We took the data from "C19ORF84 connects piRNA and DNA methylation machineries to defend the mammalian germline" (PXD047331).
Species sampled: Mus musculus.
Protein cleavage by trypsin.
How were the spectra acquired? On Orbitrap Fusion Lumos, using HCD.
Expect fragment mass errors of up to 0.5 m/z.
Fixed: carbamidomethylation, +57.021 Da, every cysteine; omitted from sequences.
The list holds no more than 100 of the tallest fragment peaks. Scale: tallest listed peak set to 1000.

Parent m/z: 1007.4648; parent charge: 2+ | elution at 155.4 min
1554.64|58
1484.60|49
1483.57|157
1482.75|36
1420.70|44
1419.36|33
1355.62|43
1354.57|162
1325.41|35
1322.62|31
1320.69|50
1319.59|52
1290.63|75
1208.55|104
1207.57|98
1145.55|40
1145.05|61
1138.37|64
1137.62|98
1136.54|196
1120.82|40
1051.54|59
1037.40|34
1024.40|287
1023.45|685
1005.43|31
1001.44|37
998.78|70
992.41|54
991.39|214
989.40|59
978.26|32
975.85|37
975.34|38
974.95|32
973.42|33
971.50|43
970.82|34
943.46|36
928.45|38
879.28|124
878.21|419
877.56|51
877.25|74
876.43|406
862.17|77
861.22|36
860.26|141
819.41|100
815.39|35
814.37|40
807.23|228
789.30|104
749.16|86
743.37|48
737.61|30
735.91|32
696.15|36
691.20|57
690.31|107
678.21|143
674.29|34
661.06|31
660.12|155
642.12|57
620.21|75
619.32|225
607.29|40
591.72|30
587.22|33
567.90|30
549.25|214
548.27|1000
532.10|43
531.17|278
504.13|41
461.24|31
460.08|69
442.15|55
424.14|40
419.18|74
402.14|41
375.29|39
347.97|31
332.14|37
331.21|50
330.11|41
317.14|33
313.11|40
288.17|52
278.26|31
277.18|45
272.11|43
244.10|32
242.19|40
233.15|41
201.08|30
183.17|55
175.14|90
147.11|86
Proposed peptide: (+42.01)-SAGSDAEM(+15.99)AIFGEAAPYLR
Estimated confidence: 99%
Modifications: acetylation on the N-terminus and oxidation on M8 | Error: +0.0 ppm | Intensity explained: 72% | Bond coverage: 14 of 18 | Protein match: Myosin-8 (Myh8, P13542) | Precursor neutral mass: 2012.915 Da | Order not fixed by the main ion series: S1-A2, G3-D5, P16-Y17
Assigned peaks: y1 = 175.14; b2-18 = 183.17; b2 = 201.08; y2 = 288.17; a4 = 317.14; b5-18 = 442.15; b5 = 460.08; b6 = 531.17; b6+i = 532.10; y4 = 548.27; y4+i = 549.25; y5 = 619.32; y5+i = 620.21; b7-18 = 642.12; b7 = 660.12; b7+i = 661.06; y12(2+) = 678.21; y6 = 690.31; y6+i = 691.20; b8-18 = 789.30; b8 = 807.23; y7 = 819.41; b9-18 = 860.26; b9-18+i = 861.22; y8 = 876.43; y8+i = 877.25; b9 = 878.21; b9+i = 879.28; b10-18 = 973.42; b10 = 991.39; b10+i = 992.41; y9-18 = 1005.43; y9 = 1023.45; y9+i = 1024.40; y10 = 1136.54; y10+i = 1137.62; b11 = 1138.37; y11 = 1207.57; y12 = 1354.57; y12+i = 1355.62; y13 = 1483.57; y13+i = 1484.60; y14 = 1554.64